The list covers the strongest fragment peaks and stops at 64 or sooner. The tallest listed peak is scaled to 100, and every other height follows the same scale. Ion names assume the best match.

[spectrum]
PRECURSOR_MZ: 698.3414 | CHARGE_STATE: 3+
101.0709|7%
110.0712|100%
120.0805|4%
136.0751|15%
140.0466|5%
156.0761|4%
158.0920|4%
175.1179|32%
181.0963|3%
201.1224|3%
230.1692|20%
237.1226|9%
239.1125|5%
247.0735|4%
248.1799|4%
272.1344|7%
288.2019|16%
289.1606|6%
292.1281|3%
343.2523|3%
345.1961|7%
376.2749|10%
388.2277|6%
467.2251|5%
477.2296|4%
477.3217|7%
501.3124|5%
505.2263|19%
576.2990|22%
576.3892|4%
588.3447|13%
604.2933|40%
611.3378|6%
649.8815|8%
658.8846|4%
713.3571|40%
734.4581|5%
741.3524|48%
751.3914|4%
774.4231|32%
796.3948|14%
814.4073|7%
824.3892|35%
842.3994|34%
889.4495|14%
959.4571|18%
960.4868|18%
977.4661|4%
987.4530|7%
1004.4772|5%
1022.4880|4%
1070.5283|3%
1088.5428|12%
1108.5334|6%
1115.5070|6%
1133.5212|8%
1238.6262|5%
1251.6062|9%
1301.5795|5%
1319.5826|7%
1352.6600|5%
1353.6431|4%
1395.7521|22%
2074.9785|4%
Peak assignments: 101.07 Imm-Q, 110.07 Imm-H, 136.08 Imm-Y, 158.09 y1-NH3+, 175.12 y1+, 201.12 internal-SI, 230.17 tag ion, 239.11 internal-HT, 272.13 y2-NH3+, 289.16 y2+, 292.13 internal-YQ, 345.20 b1+, 388.23 y3+, 477.23 a2+, 501.31 y4+, 505.23 b2+, 576.30 a3+, 588.34 y5+, 604.29 b3+, 713.36 a4+, 741.35 b4+, 774.42 y6+, 814.41 a5+, 824.39 b5-H2O+, 842.40 b5+, 889.45 y7+, 960.49 y8+, 987.45 b6-H2O+, 1070.53 y9-H2O+, 1088.54 y9+, 1115.51 b7-H2O+, 1133.52 b7+, 1251.61 y10+, 1301.58 b9-H2O+, 1319.58 b9+, 1352.66 y11+
Ranking:
* [TMT6plex]-DC[Carbamidomethyl]VHTYQADWSIVNR: almost certain, 99%
Formula: C88[13C]4H138N25[15N]O28S
Monoisotopic mass: 2091.9999 Da
Backbone bonds with an ion: 14 of 14
From protein: Dedicator of cytokinesis protein 7 (NEMVEDRAFT_v1g241086, A7RW14)
Location: 127-141
Measured neutral mass: 2092.002 Da

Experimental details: The sample analysed here came from Nematostella vectensis. Conditions of this sample: material: decellularized mesoglea (extracellular matrix). Digest: trypsin. Mass spectrometer used: Q Exactive.